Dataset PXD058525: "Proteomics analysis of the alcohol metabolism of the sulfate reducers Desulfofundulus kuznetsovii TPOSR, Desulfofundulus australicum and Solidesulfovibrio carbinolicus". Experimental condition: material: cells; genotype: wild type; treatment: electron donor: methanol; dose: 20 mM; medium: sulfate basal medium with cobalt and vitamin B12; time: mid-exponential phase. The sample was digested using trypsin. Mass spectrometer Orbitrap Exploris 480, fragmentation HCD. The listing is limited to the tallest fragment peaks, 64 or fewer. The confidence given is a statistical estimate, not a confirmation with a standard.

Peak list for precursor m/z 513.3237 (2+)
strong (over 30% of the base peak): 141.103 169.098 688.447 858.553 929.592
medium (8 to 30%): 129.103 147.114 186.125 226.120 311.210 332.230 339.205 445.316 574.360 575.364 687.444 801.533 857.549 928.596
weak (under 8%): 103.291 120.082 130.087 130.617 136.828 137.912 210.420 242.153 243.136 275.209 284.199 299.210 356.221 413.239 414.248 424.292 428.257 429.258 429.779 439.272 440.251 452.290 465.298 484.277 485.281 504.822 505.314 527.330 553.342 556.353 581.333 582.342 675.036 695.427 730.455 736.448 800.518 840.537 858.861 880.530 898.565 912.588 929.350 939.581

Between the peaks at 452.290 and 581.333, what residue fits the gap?
The gap is 129.043, which matches glutamate (E), residue mass 129.043.

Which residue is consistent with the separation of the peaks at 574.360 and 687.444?
Here the gap is 113.084, a match for leucine or isoleucine (L/I) with its residue mass of 113.084.

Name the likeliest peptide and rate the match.
PAGLIELGKK, 99%

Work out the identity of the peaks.
y_1+ = 147.114; y_2+ = 275.209; y_3+ = 332.230; y_4+ = 445.316; y_5+ = 574.360; y_6+ = 687.444; y_8+ = 857.549; y_9+ = 928.596; b_2+ = 169.098; b_3+ = 226.120; b_4+ = 339.205; b_5+ = 452.290; b_6+ = 581.333; y_1-H2O+ = 129.103; y_1-NH3+ = 130.087; y_5-H2O+ = 556.353; a_2+ = 141.103; a_4+ = 311.210; a_5+ = 424.292; a_6+ = 553.342; internal GK = 186.125; internal AGL = 242.153; internal IE = 243.136; internal GLI = 284.199; internal LGK = 299.210; internal LIE = 356.221; internal GLIE = 413.239

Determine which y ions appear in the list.
y1, y2, y3, y4, y5, y6, y8 and y9.

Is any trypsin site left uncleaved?
missed=1; after K9.